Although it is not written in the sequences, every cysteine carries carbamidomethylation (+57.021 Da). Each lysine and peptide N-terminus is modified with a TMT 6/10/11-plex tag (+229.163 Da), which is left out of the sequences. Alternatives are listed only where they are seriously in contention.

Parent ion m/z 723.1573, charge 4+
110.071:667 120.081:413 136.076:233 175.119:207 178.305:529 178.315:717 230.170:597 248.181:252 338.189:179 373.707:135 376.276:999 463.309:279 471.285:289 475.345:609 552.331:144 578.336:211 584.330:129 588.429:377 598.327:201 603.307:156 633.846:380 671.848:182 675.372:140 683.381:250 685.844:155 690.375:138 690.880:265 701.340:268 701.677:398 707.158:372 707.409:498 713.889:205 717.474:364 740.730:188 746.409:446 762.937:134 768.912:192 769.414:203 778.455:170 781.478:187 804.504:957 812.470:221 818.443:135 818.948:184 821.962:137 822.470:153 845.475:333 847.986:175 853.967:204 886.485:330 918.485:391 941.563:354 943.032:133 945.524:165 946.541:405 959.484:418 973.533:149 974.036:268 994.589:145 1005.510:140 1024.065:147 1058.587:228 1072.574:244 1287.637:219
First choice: M[Oxidation]ANLAVVGGHAVNGVAEIHSEIVK - 99%
PTMs: oxidation on M1
Molecular formula: C121[13C]8H215N33[15N]2O37S
Monoisotopic mass: 2888.5948 Da
Error: +1.8 ppm
Intensity explained: 57%
Bond coverage: 18 of 23
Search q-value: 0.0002
Identified fragments:
376.28 y1
475.35 y2
588.43 y3
717.47 y4
804.50 y5
941.56 y6
471.29 y6 2+
762.94 y12 2+
812.47 y13 2+
847.99 y14 2+
973.53 y17 2+
675.37 b4
746.41 b5
845.48 b6
1058.59 b9
598.33 b10 2+
633.85 b11 2+
683.38 b12 2+
768.91 b14 2+
818.44 b15 2+
853.97 b16 2+
918.49 b17 2+
781.48 b6-CH4SO
994.59 b9-CH4SO
707.16 prec-CH4SO 4+
110.07 immonium H
230.17 tag ion
707.41 prec-CH4SO 4+ isotope
769.41 b14 2+ isotope
818.95 b15 2+ isotope
974.04 y17 2+ isotope

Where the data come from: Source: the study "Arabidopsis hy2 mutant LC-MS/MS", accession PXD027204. This sample is of Arabidopsis thaliana origin. Conditions of this sample: strain: Col-4; material: seedlings; genotype: wild type; medium: half-strength Murashige and Skoog, 1% sucrose, agar; fraction: 5. Digest: trypsin. The measurements used Orbitrap Fusion Lumos as the mass spectrometer and HCD for fragmentation.